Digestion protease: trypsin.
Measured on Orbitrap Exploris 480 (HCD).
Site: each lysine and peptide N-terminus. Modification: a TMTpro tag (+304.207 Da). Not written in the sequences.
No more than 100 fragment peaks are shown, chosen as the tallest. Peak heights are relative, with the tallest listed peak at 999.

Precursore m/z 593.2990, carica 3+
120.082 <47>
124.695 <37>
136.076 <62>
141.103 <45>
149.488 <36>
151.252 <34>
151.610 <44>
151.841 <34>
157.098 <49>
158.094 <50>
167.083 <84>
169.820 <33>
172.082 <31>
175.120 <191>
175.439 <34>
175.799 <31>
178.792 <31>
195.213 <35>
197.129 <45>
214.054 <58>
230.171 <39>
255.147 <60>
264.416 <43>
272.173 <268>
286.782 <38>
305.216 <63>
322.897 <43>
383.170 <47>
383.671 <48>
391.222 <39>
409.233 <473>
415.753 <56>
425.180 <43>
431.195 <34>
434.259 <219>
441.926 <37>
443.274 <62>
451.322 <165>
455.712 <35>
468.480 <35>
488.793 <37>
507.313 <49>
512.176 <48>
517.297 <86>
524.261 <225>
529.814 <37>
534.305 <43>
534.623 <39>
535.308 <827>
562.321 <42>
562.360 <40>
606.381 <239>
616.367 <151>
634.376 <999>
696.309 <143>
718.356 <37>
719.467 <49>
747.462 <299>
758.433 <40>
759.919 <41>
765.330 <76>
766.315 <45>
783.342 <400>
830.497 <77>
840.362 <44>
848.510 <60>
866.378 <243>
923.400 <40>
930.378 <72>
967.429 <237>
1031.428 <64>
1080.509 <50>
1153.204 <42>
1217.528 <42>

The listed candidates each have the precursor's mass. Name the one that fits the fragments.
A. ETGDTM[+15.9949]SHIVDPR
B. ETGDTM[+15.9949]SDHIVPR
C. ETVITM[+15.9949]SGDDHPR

It is C, ETVITM[+15.9949]SGDDHPR.

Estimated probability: 99%
Peak labels: 175.120 y1; 272.173 y2; 409.233 y3; 524.261 y4; 696.309 y6; 783.342 y7; 930.378 y8; 1031.428 y9; 434.259 b1; 535.308 b2; 634.376 b3; 747.462 b4; 848.510 b5; 158.094 y1-NH3; 255.147 y2-NH3; 391.222 y3-H2O; 765.330 y7-H2O; 766.315 y7-NH3; 383.170 y7-H2O^2; 866.378 y8-CH4SO; 967.429 y9-CH4SO; 1080.509 y10-CH4SO; 517.297 b2-H2O; 616.367 b3-H2O; 830.497 b5-H2O; 507.313 a2; 606.381 a3; 719.467 a4; 305.216 intact tag